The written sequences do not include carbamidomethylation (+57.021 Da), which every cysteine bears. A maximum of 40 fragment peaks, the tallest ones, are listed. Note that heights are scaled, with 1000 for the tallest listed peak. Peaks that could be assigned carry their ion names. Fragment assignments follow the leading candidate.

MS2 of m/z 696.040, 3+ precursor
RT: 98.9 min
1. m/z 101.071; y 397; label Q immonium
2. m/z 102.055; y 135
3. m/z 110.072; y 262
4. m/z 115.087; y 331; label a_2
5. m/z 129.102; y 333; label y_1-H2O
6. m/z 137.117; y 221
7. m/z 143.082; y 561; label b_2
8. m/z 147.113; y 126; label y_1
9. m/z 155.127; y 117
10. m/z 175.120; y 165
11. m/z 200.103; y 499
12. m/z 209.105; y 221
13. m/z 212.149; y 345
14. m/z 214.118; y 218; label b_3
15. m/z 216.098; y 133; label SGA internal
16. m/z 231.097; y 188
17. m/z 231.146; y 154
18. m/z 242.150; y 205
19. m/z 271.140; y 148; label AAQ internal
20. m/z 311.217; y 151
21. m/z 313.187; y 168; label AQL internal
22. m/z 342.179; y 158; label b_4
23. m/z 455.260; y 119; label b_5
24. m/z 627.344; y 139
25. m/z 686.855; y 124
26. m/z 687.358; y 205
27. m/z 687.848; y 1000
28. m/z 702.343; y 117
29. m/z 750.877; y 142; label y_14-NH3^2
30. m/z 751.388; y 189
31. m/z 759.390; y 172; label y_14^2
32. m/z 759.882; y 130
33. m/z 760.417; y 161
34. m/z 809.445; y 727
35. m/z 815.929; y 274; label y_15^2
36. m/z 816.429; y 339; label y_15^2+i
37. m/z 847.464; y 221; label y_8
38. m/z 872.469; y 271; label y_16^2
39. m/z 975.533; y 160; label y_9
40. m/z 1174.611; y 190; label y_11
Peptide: AAAQLLQSQAQQSGAQQTKK as its M+1 isotope 90%
Modifications: none | Formula: C86H149N29O31 | Calculated monoisotopic mass: 2084.0974 Da | Organism: Homo sapiens | Neutral mass: 2085.098 Da (M+1 peak) | Residues the ladder does not order: Q7-Q9, A10-Q11, S13-K19

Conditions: The sample material stems from Homo sapiens. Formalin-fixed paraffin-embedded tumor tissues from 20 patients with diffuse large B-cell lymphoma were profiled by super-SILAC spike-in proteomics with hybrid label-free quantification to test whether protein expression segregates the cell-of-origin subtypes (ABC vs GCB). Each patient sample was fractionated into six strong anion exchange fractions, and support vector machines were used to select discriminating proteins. Conditions of this sample: material: formalin-fixed paraffin-embedded tumor tissue; clinical group: diffuse large B-cell lymphoma; mixed: patient tumor and super-SILAC cell line standard; extract: tryptic peptides, strong anion exchange fractionation. Peptides were generated by digestion with trypsin. Fragmentation by HCD.